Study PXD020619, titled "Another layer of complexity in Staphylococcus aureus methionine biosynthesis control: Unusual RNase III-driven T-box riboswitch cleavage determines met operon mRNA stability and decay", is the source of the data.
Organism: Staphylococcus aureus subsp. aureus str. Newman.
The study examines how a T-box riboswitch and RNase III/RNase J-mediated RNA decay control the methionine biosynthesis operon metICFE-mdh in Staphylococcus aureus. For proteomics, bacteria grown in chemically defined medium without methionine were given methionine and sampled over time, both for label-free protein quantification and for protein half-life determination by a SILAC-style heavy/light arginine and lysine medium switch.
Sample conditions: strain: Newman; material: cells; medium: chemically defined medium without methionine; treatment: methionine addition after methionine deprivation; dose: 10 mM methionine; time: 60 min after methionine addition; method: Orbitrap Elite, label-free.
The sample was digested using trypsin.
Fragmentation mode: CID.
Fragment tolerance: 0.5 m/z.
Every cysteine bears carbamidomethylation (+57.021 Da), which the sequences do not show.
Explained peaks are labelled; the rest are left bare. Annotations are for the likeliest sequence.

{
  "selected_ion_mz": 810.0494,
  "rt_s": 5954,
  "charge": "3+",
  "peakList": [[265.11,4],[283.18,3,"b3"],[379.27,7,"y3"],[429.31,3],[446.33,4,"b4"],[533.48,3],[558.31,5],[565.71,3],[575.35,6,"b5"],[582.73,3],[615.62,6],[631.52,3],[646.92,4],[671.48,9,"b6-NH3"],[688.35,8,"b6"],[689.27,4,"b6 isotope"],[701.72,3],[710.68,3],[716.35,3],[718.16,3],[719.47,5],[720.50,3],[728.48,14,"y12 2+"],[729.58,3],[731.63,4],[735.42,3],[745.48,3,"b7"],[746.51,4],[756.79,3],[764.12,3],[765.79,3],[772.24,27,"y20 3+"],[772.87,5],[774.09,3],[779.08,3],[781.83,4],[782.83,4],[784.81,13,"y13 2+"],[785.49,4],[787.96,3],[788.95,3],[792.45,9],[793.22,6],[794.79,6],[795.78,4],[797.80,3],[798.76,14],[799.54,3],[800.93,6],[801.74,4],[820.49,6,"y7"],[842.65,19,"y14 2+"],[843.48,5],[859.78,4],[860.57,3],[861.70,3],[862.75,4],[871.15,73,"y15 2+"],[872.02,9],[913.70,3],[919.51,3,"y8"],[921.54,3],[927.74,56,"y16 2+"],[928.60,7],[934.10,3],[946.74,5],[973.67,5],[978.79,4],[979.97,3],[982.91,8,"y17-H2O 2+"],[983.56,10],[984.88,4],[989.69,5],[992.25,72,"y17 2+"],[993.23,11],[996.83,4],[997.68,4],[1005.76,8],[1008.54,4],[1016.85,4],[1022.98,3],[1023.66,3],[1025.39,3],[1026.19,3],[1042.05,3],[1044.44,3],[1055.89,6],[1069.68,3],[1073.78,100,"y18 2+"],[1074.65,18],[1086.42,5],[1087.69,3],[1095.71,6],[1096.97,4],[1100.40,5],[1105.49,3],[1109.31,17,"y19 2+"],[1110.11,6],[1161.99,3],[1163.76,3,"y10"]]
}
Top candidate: NPAYEIGDIYEEDVTPKDFGR [99%]
Modifications: none; Monoisotopic mass: 2427.1230 Da; Mass error: +1.4 ppm; Share of listed intensity explained: 56%; Backbone bonds with an ion: 13 of 20; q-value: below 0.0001; Source protein: Transcription termination/antitermination protein NusA (nusA, A0A0H3K8E2); Location: 85-105; Organism: Staphylococcus aureus; Observed mass: 2427.126 Da; Order not shown by the fragments: Y10-E11, E12-D13, T15-D18, F19-R21